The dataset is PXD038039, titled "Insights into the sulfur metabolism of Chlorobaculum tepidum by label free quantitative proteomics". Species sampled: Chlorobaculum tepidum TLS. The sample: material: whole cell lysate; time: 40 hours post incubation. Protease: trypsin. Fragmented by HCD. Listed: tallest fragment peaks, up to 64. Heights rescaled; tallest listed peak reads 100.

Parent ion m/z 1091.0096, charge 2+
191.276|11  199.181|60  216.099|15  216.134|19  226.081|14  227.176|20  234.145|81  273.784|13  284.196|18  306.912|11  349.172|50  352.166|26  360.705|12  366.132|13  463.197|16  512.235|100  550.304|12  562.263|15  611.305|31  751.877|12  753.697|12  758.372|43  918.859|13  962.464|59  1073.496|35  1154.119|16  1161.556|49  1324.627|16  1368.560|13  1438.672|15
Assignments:
y2+ +SK: 234.145
y3+ +D: 349.172
y4+ +Y: 512.235
y5+ +V: 611.305
y6+ +F: 758.372
y8+ +GF: 962.464
y10+ +AQ: 1161.556
y11+ +Y: 1324.627
y12+ +N: 1438.672
b2+ +II: 227.176
b3+ +G: 284.196
y2-H2O+: 216.134
b10-H2O+: 1073.496
a2+: 199.181
internal NT: 216.099
internal GFF: 352.166
internal YDS: 366.132
What it could be:
  IIGENTDNYAQGFFVYDSK	almost certain
PTMs: none | Calculated mass: 2180.0062 Da | Error: -0.7 ppm | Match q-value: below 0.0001 | Source protein: Pyruvate flavodoxin/ferrodoxin oxidoreductase (nifJ, Q8KC02) | Protein positions: 445-463